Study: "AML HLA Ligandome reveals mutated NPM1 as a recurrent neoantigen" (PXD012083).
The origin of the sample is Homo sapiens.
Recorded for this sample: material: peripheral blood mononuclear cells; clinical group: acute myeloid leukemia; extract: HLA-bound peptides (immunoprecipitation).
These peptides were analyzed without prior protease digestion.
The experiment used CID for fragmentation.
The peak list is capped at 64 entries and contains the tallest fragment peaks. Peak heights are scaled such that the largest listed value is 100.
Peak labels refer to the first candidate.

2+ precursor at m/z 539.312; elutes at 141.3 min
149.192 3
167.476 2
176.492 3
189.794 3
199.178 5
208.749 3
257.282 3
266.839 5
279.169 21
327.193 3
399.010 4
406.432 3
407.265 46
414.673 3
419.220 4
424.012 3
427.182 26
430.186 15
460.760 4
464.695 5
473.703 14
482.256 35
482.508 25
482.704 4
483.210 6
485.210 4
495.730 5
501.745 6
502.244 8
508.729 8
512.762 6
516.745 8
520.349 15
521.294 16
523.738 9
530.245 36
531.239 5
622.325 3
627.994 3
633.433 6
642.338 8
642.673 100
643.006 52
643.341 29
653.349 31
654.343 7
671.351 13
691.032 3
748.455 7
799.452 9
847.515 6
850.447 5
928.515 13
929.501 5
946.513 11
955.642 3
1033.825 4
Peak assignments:
y3: 407.265
b6-H2O: 653.349
b4-H2O: 427.182
y2: 279.169
y4: 520.349
b6: 671.351
b8-H2O: 928.515
b8: 946.513
b7: 799.452
y6: 748.455
y5: 633.433
y7: 847.515
b8-NH3: 929.501
Sequences that fit:
1) ETVDLIKFI	0.99
Chemical formula: C51H84N10O15
Calculated mass: 1076.6118 Da
Matched intensity: 30%
Backbone bonds with an ion: 7 of 8
Taxon: Homo sapiens